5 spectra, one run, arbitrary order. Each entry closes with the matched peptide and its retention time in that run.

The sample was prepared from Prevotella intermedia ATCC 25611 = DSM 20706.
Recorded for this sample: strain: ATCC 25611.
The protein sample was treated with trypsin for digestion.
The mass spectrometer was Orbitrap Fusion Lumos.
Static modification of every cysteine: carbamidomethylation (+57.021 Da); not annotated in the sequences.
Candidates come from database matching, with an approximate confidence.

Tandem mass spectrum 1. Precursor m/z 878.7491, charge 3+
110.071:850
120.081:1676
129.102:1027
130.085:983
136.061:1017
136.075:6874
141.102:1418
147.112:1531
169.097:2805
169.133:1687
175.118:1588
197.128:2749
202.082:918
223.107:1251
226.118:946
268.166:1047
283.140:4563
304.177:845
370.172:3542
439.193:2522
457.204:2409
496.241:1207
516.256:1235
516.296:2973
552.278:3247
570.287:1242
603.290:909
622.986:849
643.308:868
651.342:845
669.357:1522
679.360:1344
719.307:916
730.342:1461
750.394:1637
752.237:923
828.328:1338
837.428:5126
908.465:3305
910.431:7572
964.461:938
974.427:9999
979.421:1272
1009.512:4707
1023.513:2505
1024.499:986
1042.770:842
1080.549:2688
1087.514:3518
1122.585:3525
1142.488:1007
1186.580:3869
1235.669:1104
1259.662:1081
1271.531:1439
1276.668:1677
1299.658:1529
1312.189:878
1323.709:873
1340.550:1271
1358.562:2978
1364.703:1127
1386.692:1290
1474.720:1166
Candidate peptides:
1. FRPN(+0.98)EGNYYESPVATASAYPLMR [90%]
2. FRPNEGN(+0.98)YYESPVATASAYPLMR [5%]
Fragment matches (first sequence): 120.08 is immonium F, 136.08 is immonium Y, 175.12 is y1, 268.17 is internal PVA, 304.18 is b2, 516.26 is b4, 516.30 is y4, 679.36 is y5, 719.31 is b12-H2O 2+, 750.39 is y6, 837.43 is y7, 908.47 is y8, 979.42 is b8, 1009.51 is y9, 1080.55 is y10, 1142.49 is b9, 1271.53 is b10, 1276.67 is y12, 1340.55 is b11-H2O, 1358.56 is b11
tR = 44.1 min

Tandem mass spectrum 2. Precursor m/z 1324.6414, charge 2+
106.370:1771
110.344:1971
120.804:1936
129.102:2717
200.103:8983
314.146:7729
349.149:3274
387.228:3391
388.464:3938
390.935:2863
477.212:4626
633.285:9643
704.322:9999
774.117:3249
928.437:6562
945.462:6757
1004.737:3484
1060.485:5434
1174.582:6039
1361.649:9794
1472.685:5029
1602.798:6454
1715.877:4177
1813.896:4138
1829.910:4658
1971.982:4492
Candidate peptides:
1. AQNYAEAANLLQSTLDQLAGNDEKA [99%]
Fragment matches: 200.10 is b2, 314.15 is b3, 349.15 is internal NYA, 477.21 is b4, 633.29 is y6, 704.32 is y7, 928.44 is y9-NH3, 945.46 is y9, 1060.49 is y10, 1361.65 is y13, 1472.69 is y14-NH3, 1602.80 is y15, 1715.88 is y16, 1813.90 is b17-H2O, 1829.91 is y17, 1971.98 is y19
tR = 59.4 min

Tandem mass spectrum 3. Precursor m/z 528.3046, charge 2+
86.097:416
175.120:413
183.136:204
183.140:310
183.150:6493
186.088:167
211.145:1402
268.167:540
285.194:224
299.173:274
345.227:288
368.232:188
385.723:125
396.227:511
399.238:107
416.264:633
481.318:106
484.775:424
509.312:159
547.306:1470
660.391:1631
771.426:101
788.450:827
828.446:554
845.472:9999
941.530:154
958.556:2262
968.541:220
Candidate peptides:
1. PIGQLMAGLR [99%]
Fragment matches: 86.10 is immonium L/I, 175.12 is y1, 183.15 is a2, 186.09 is internal GQ, 211.15 is b2, 268.17 is b3, 299.17 is internal IGQ, 345.23 is y3, 368.23 is a4, 396.23 is b4, 399.24 is y4-NH3, 416.26 is y4, 481.32 is a5, 509.31 is b5, 547.31 is y5, 660.39 is y6, 771.43 is y7-NH3, 788.45 is y7, 828.45 is y8-NH3, 845.47 is y8, 941.53 is y9-NH3, 958.56 is y9
tR = 49.9 min

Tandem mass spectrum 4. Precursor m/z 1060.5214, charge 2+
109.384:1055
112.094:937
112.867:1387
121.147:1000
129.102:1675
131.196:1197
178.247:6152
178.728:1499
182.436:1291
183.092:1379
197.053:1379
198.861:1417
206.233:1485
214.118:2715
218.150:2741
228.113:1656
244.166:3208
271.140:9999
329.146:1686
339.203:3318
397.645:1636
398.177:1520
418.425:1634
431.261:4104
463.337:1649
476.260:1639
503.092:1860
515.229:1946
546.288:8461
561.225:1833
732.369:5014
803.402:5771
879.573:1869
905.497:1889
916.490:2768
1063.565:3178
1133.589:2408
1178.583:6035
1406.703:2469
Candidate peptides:
1. VNGLNDTDIDFIAWN(+0.98)NVAK [95%]
Fragment matches: 129.10 is y1-H2O, 214.12 is b2, 218.15 is y2, 271.14 is b3, 329.15 is internal N(+0.98)NV, 431.26 is y4, 515.23 is internal WN(+0.98)NV, 546.29 is y5, 732.37 is y6, 803.40 is y7, 916.49 is y8, 1063.57 is y9, 1178.58 is y10, 1406.70 is y12
tR = 52.3 min

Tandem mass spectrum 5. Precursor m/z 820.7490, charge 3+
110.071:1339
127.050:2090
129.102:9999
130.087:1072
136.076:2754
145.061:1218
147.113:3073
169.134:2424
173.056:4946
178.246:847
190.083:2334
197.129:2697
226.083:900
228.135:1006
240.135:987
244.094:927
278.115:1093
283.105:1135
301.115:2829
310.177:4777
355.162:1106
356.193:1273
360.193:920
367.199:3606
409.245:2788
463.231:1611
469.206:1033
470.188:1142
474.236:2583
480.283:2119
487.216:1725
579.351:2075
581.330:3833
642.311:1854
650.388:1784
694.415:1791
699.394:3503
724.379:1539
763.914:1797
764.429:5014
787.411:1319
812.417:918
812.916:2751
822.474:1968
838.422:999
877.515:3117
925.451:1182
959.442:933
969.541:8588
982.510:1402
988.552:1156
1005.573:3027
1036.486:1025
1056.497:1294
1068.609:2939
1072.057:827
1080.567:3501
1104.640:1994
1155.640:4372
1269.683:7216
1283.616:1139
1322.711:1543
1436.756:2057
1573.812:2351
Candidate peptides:
1. GDQPVYNIHNSMVQLNAGIVYK [99%]
Fragment matches: 110.07 is immonium H, 129.10 is y1-H2O, 130.09 is y1-NH3, 136.08 is immonium Y, 145.06 is a2, 147.11 is y1, 173.06 is b2, 283.11 is b3-H2O, 301.12 is b3, 310.18 is y2, 356.19 is internal QLN, 360.19 is internal PVY, 409.25 is y3, 474.24 is internal PVYN, 579.35 is y5, 650.39 is y6, 724.38 is internal PVYNIH, 764.43 is y7, 787.41 is y14 2+, 877.52 is y8, 982.51 is y17 2+, 988.55 is y9-NH3, 1005.57 is y9, 1072.06 is y19-NH3 2+, 1080.57 is y19 2+, 1104.64 is y10, 1322.71 is y12, 1436.76 is y13, 1573.81 is y14
tR = 43.2 min